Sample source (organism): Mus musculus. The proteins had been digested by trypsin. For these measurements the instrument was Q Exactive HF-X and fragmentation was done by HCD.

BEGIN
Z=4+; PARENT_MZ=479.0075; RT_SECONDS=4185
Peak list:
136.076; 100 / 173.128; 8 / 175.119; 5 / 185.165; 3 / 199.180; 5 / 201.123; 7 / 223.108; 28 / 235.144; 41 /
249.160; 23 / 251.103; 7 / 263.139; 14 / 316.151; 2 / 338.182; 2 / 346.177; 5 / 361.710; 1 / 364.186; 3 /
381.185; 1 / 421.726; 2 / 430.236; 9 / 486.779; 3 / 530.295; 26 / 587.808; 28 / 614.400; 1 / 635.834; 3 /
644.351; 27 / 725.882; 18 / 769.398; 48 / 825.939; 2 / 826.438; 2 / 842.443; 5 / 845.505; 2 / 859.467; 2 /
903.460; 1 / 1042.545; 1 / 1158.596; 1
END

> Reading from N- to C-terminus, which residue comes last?
Arginine, written R.

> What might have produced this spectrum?
VYISYLDSIHFFRPR - 0.99

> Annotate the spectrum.
136.076 = imm. Y, 769.398 = y12++, 235.144 = a2, 587.808 = y9++, 223.108 = int(SY-CO), 644.351 = y10++, 530.295 = y8++, 725.882 = y11++, 263.139 = b2, 430.236 = y6++, 173.128 = int(IS-CO), 251.103 = int(SY), 201.123 = int(IS), 346.177 = int(YIS-H2O), 175.119 = y1, 842.443 = y6-NH3, 635.834 = y10-NH3++, 364.186 = int(YIS), 486.779 = y7++, 826.438 = y13++ isotope, 421.726 = y6-NH3++, 859.467 = y6, 825.939 = y13++, 316.151 = int(LDS), 338.182 = int(SIH), 361.710 = y5++